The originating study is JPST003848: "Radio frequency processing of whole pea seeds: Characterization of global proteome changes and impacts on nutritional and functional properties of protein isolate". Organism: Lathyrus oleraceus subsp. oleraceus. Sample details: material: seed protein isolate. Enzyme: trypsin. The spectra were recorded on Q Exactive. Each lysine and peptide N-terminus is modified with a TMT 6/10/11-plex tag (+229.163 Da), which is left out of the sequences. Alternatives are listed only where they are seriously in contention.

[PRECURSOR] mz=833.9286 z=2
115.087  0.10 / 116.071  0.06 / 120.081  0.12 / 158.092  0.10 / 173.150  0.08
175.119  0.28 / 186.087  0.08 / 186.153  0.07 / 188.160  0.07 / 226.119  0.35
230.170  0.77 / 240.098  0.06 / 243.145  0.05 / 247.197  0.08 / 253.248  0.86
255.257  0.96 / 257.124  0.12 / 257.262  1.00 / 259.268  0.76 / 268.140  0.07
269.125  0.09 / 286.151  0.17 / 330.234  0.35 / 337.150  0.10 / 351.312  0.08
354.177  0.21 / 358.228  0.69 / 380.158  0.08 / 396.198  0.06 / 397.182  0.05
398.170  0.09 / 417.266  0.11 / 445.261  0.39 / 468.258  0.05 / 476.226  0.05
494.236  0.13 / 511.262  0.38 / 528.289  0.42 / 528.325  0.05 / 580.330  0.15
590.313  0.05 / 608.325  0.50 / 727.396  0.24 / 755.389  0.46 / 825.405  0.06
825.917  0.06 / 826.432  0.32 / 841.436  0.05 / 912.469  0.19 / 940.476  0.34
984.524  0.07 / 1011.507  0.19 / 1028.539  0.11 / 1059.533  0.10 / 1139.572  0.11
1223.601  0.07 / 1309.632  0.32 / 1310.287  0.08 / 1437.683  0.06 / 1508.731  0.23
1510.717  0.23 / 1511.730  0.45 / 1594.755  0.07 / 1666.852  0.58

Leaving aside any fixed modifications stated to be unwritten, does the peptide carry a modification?
No reportable modification.

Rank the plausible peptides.
QSYFANAQPQQR (prob. 0.99)

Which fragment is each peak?
230.170  cleaved tag
358.228  b1
1666.852  precursor
608.325  b3
755.389  b4
528.289  y4
445.261  b2
511.262  y4-NH3
330.234  a1
226.119  int QP
940.476  b6
826.432  b5
1309.632  y11
175.119  y1
727.396  a4
354.177  int QPQ
912.469  y8
1011.507  b7
286.151  y2-NH3
580.330  a3
257.124  int QQ
120.081  imm F
1139.572  b8
417.266  a2
158.092  y1-NH3
1059.533  y9
398.170  int SYF
186.087  int AN
380.158  int SYF-H2O
825.405  precursor-NH3^2
841.436  y7
590.313  b3-H2O

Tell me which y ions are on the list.
y1, y4, y7, y8, y9 and y11.

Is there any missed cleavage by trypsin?
None.

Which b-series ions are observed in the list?
b1, b2, b3, b4, b5, b6, b7 and b8.